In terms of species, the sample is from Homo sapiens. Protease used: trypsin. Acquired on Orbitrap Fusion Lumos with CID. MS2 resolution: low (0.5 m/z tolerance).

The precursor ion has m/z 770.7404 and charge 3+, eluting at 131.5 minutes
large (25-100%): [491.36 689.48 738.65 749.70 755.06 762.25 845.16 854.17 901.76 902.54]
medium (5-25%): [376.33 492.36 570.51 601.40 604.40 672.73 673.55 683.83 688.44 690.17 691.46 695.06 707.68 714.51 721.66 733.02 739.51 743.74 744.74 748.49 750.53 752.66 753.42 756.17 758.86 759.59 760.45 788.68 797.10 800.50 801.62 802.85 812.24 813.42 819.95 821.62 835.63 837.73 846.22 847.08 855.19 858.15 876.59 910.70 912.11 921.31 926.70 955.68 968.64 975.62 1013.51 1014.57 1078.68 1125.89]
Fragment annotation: 376.33 y1 | 491.36 y2 | 492.36 y2 isotope | 601.40 b6 | 604.40 y3 | 688.44 b7 | 691.46 y4 | 738.65 b14++ | 748.49 y5 | 812.24 y13++ | 835.63 y6 | 854.17 b17++ | 901.76 b18-H2O++ | 910.70 b18++ | 921.31 y15++ | 1078.68 y8-NH3
Possible peptides:
* VVALSMSPVDDTFISGSLDK(tmt) [90%]
Mods: a TMT 6/10/11-plex tag on K20; Chemical formula: C99[13C]4H169N22[15N]O34S; Error: -1.5 ppm; Matched intensity: 37%; Backbone bonds with an ion: 9 of 19; Protein's organism: Homo sapiens; Measured neutral mass: 2309.199 Da; Order not fixed by the main ion series: V1-S5, P8-I14